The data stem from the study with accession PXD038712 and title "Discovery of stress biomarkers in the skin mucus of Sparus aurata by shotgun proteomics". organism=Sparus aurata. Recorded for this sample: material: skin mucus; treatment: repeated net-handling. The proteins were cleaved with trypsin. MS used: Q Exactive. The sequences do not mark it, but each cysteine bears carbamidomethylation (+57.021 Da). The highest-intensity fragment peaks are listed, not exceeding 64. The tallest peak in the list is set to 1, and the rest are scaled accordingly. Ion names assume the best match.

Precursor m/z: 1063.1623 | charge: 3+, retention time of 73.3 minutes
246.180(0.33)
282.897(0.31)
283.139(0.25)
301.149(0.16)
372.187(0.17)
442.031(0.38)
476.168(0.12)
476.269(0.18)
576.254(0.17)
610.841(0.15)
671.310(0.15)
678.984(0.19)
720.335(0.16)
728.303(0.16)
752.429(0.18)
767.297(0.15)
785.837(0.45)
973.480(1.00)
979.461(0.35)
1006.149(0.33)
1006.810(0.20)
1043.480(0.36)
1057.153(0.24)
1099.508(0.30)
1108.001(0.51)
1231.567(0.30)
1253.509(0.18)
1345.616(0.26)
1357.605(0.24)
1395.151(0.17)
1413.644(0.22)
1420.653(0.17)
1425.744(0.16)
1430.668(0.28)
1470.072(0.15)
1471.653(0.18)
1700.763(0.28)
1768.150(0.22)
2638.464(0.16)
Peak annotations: 246.180 (y(2) +VK), 476.269 (y(4) +TE), 720.335 (y(6) +ED), 973.480 (y(9) +PGV), 1231.567 (y(11) +EE), 1413.644 (b(13)), 1700.763 (b(16) +GTE), 1043.480 (b(19)^2+ +KQE), 1108.001 (b(20)^2+ +E), 1471.653 (b(27)^2+), 671.310 (y(12)-H2O^2+), 1057.153 (precursor-H2O^3+)
Proposed sequence: GDGVAVEELREEEGTEKQEEPGVEDTEVK
Confidence: 90%
Monoisotopic mass: 3186.4688 Da; Mass error: -1.2 ppm; Intensity explained: 39%; Cleavages seen: 8 of 28; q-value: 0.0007; Organism: Sparus aurata; Observed mass: 3186.465 Da